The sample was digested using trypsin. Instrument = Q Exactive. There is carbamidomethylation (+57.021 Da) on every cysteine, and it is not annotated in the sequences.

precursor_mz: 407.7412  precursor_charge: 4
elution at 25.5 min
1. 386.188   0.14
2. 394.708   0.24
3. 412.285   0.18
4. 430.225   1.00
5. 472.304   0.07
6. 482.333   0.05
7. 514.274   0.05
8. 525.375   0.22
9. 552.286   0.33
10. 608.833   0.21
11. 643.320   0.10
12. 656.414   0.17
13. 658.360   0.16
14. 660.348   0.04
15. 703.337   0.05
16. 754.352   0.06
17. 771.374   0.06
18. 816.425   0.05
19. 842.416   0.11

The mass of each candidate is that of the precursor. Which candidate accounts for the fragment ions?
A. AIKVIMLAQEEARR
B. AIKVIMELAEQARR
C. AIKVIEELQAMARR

A.

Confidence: 99%
Fragment assignments: y6-NH3 2+ (386.188); y6 2+ (394.708); b4 (412.285); y7 2+ (430.225); y4-NH3 (514.274); b5 (525.375); y9 2+ (552.286); y10 2+ (608.833); y5-NH3 (643.320); b6 (656.414); y11 2+ (658.360); y5 (660.348); y6-NH3 (771.374); y7-NH3 (842.416)